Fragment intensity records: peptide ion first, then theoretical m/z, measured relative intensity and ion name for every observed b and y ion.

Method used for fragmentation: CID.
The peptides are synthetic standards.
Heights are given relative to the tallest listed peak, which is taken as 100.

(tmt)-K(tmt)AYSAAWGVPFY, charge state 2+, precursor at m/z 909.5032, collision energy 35
329.150 2 y2
426.202 16 y3
525.821 8 b6^2
582.292 2 y5
587.428 1 b1
618.861 9 b7^2
647.371 60 b8^2
658.465 2 b2
696.906 100 b9^2
745.432 4 b10^2
768.372 2 y6
818.966 13 b11^2
821.529 1 b3
839.409 2 y7
979.598 2 b5
1050.635 6 b6
1236.714 5 b7
1293.736 3 b8
1392.804 42 b9

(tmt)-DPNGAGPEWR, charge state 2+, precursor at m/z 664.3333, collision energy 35
345.197 58 b1
361.198 45 y2
442.250 1 b2
556.293 5 b3
587.294 3 y4
613.314 5 b4
644.315 8 y5
684.351 12 b5
715.352 3 y6
741.373 12 b6
772.374 5 y7
838.426 1 b7
886.417 1 y8
967.468 57 b8
983.469 100 y9
1153.548 6 b9

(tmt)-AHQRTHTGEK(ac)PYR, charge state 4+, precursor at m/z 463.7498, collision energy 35
175.119 6 y1
218.121 11 y3^2
219.637 2 b2^2
283.666 1 b3^2
301.207 2 b1
303.174 10 y4^2
320.849 6 b6^3
338.182 6 y2
343.842 1 y8^3
354.532 8 b7^3
361.717 4 b4^2
367.695 20 y5^2
373.539 9 b8^3
396.206 6 y6^2
412.240 3 b5^2
416.553 27 b9^3
429.558 2 y10^3
435.235 100 y3
438.266 15 b2
446.730 45 y7^2
472.244 5 y11^3
473.255 49 b10^3
480.770 64 b6^2
505.606 4 b11^3
515.259 2 y8^2
517.931 2 y12^3
531.294 4 b7^2
559.804 18 b8^2
565.783 3 y9^2
566.325 5 b3
605.341 19 y4
624.326 54 b9^2
643.834 1 y10^2
707.863 4 y11^2
709.379 15 b10^2
734.383 7 y5
791.405 8 y6

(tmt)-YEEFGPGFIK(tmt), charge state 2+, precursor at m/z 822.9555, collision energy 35
376.276 62 y1
393.234 26 b1
489.360 34 y2
522.276 54 b2
636.428 17 y3
651.319 100 b3
693.450 11 y4
790.502 85 y5
798.387 72 b4
847.524 97 y6
855.409 72 b5
952.461 3 b6
994.592 78 y7
1009.483 17 b7
1123.635 35 y8
1156.551 43 b8
1252.677 27 y9
1269.635 45 b9

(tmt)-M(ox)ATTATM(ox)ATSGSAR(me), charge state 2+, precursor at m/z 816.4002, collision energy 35
260.172 12 y2
332.175 3 y7^2
347.204 5 y3
377.206 66 b1
404.225 34 y4
448.243 33 b2
456.216 1 y9^2
491.257 53 y5
542.259 7 y11^2
549.290 50 b3
592.305 33 y6
650.338 39 b4
663.342 41 y7
721.375 88 b5
810.377 2 y8
822.423 20 b6
911.425 72 y9
969.458 24 b7
982.462 72 y10
1040.495 52 b8
1083.510 100 y11
1141.543 27 b9
1184.558 76 y12
1228.575 15 b10
1255.595 92 y13
1285.597 5 b11
1372.629 8 b12
1443.666 28 b13

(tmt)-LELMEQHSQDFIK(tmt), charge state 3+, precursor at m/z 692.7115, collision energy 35
343.254 6 b1
376.276 49 y1
472.297 10 b2
483.777 2 y6^2
489.360 43 y2
552.306 23 y7^2
555.794 47 b7^2
585.381 22 b3
599.310 66 b8^2
616.335 11 y8^2
636.428 71 y3
663.340 31 b9^2
680.857 43 y9^2
716.421 20 b4
720.853 100 b10^2
746.377 3 y10^2
751.455 54 y4
794.387 56 b11^2
802.919 5 y11^2
845.464 67 b5
850.929 29 b12^2
867.440 13 y12^2
879.514 36 y5
966.546 56 y6
973.523 67 b6
1103.605 5 y7
1110.582 6 b7

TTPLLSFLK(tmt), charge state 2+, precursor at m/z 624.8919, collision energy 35
376.276 33 y1
413.239 3 b4
489.360 34 y2
523.844 100 y7^2
526.324 10 b5
574.368 2 y8^2
613.356 6 b6
636.428 9 y3
723.460 18 y4
760.424 11 b7
836.544 4 y5
873.508 16 b8
1046.681 3 y7

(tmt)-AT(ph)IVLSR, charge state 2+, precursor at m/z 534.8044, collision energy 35
175.119 5 y1
262.151 7 y2
301.207 4 b1
375.235 31 y3
384.704 84 y6^2
474.303 21 y4
482.221 27 b2
587.388 100 y5
595.305 4 b3
694.374 25 b4
807.458 11 b5
894.490 1 b6

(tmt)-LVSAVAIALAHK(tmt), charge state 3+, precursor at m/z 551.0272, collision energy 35
257.171 29 y2^2
292.690 14 y3^2
343.254 2 b1
349.232 15 y4^2
376.276 55 y1
384.750 12 y5^2
441.292 10 y6^2
442.323 72 b2
476.811 9 y7^2
513.335 100 y2
526.345 2 y8^2
529.355 3 b3
584.372 48 y3
600.392 10 b4
605.379 3 y10^2
638.403 20 b11^2
654.914 3 y11^2
697.456 22 y4
699.460 18 b5
768.493 15 y5
770.497 56 b6
881.577 2 y6
883.581 12 b7
954.619 24 b8
1067.703 5 b9
1138.740 14 b10

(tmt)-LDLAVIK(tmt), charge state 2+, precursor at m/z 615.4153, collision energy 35
343.254 18 b1
376.276 46 y1
386.778 2 y5^2
458.281 100 b2
489.360 43 y2
571.365 31 b3
588.428 33 y3
642.402 32 b4
659.465 33 y4
741.471 37 b5
772.549 67 y5
854.555 20 b6
887.576 32 y6